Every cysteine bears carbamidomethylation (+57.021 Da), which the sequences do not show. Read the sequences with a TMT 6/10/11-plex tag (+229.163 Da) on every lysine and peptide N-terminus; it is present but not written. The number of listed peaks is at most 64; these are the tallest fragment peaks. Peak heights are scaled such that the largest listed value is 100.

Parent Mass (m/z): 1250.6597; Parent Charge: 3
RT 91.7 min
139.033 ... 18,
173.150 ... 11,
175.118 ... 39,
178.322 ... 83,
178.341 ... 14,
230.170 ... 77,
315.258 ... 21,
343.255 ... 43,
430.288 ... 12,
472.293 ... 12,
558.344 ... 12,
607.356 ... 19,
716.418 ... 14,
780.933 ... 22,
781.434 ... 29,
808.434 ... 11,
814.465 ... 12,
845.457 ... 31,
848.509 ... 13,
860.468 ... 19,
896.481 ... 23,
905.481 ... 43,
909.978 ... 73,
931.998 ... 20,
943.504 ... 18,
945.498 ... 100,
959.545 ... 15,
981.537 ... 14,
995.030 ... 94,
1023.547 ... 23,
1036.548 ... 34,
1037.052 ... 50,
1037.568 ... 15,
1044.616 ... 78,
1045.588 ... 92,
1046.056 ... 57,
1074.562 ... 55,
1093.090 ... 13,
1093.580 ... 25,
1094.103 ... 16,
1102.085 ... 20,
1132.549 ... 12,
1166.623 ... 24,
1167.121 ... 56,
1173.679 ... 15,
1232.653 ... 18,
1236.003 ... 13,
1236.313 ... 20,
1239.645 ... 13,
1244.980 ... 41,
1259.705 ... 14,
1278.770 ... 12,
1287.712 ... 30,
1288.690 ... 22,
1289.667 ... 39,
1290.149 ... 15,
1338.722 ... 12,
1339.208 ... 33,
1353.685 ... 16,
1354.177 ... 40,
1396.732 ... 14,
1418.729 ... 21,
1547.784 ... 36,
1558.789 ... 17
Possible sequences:
1. LSQTSNVDKEEEAVTIEMNEPVQLTFALR (99%)
Modified residues: only the fixed ones; Precursor mass error: -0.7 ppm; Matched intensity: 62%; Backbone bonds with an ion: 20 of 28; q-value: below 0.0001; Protein match: Proliferating cell nuclear antigen (PCNA, P12004); Taxon: Homo sapiens; Order not shown by the fragments: T4-N6, T15-I16, P21-V22, Q23-L24, T25-L28
Peak assignments: 175.118 y1, 230.170 tag ion, 315.258 a1, 343.255 b1, 430.288 b2, 558.344 b3, 607.356 y5, 716.418 b9 2+, 780.933 b10 2+, 781.434 b10 2+ 13C, 845.457 b11 2+, 848.509 y7, 860.468 b6, 909.978 b12 2+, 945.498 b13 2+, 959.545 b7, 995.030 b14 2+, 1036.548 b15-H2O 2+, 1037.052 b15-NH3 2+, 1044.616 y9, 1074.562 b8, 1093.090 b16-H2O 2+, 1093.580 b16-NH3 2+, 1102.085 b16 2+, 1166.623 b17 2+, 1167.121 b17 2+ 13C, 1173.679 y10, 1244.980 parent-NH3 3+, 1287.712 y11, 1338.722 y21 2+, 1353.685 b20 2+, 1354.177 b20 2+ 13C, 1418.729 y12, 1547.784 y13

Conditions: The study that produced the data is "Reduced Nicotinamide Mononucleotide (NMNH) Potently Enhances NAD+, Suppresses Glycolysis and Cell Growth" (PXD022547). The sample was prepared from Homo sapiens. The protease used was trypsin. Which instrument and fragmentation? Orbitrap Fusion Lumos and HCD.